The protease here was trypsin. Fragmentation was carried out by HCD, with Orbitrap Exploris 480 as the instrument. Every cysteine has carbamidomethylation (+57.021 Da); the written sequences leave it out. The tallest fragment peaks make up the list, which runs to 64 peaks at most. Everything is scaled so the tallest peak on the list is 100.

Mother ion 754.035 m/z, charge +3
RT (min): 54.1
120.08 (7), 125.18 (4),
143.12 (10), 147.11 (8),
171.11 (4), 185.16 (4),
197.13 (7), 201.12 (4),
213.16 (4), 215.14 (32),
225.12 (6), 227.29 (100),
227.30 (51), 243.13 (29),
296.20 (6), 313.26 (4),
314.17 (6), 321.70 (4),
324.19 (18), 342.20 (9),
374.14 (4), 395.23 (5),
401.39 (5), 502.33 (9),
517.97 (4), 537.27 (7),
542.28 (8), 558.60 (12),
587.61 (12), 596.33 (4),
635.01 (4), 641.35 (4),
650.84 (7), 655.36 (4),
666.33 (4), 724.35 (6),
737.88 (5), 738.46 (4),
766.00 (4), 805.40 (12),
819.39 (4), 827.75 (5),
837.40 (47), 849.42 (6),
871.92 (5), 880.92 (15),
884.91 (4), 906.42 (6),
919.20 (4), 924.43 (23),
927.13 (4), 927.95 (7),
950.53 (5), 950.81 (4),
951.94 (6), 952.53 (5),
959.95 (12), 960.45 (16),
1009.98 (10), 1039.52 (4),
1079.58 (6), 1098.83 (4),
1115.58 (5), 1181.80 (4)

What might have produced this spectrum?
ELVASSPEM[Oxidation]GQDFDHVTLLR
Probability: 0.99
Alternative assignments: none in contention

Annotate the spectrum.
120.08 = immonium F, 215.14 = a2, 225.12 = b2-18, 243.13 = b2, 324.19 = b3-18, 342.20 = b3, 374.14 = int PEM[Oxidation], 395.23 = b4-18, 502.33 = y4, 650.84 = y11^2+, 724.35 = y12^2+, 738.46 = y6, 805.40 = y14-64^2+, 837.40 = y14^2+, 871.92 = y15-18^2+, 880.92 = y15^2+, 924.43 = y16^2+, 927.95 = y17-64^2+, 959.95 = y17^2+, 960.45 = y17^2+ 13C, 1115.58 = y9

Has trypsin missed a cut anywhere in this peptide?
None present.

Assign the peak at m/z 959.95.
The annotation at m/z 959.95 is y17^2+, which stands for the last 17 residues (ASSPEMGQDFDHVTLLR), charge 2+.